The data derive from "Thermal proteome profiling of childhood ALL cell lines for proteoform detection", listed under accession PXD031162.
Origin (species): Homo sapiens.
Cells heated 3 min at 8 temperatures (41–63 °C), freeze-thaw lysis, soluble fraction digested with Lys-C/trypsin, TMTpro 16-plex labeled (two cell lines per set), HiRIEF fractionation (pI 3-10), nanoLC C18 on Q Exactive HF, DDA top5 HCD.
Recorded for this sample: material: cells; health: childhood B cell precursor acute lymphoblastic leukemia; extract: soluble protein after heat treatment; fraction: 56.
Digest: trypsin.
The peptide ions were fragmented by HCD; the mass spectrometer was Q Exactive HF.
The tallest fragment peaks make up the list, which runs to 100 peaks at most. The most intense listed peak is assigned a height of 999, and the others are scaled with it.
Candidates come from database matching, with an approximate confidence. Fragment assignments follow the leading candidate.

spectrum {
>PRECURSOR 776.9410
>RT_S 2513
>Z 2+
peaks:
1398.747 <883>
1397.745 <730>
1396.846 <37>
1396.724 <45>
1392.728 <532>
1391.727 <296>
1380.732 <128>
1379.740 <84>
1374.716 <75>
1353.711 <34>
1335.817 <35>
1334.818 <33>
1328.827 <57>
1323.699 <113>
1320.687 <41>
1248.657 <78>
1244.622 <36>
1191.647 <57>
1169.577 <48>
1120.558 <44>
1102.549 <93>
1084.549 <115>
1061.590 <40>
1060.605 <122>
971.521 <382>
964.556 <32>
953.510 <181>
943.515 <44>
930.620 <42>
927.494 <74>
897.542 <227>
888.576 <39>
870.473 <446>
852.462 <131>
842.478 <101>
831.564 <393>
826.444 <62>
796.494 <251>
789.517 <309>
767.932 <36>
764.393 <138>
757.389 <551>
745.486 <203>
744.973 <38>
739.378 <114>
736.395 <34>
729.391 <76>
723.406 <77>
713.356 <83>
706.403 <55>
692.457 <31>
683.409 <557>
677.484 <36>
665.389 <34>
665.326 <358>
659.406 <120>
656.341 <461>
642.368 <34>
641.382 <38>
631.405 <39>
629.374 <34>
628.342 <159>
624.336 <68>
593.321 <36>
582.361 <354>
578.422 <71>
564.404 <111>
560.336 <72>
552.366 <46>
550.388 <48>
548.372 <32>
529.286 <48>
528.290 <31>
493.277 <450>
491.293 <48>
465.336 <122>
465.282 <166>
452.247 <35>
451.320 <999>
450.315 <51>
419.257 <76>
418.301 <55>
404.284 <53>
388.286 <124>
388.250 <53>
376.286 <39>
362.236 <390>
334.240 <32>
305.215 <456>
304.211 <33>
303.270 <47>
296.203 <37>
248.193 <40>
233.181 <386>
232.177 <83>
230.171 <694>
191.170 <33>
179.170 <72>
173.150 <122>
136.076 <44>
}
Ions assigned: 136.076 is imm. Y | 305.215 is cleaved tag | 334.240 is a1 | 362.236 is b1 | 451.320 is y1 | 465.282 is a2 | 493.277 is b2 | 582.361 is y2 | 628.342 is a3 | 656.341 is b3 | 683.409 is y3 | 729.391 is a4 | 739.378 is b4-H2O | 757.389 is b4 | 767.932 is precursor-H2O++ | 796.494 is y4 | 842.478 is a5 | 852.462 is b5-H2O | 870.473 is b5 | 897.542 is y5 | 953.510 is b6-H2O | 971.521 is b6 | 1060.605 is y6 | 1084.549 is b7-H2O | 1191.647 is y7
Assignment: [TMTpro]-GMYTLTMK[TMTpro] (confidence 99%)
Modifications: a TMTpro tag on the N-terminus and a TMTpro tag on K8; Calculated monoisotopic mass: 1551.8650 Da; Mass error: +1.6 ppm; Bonds covered: 7 of 7; Species: Homo sapiens; Measured neutral mass: 1551.867 Da; Termini: one end was not made by the enzyme; Residues the ladder does not order: none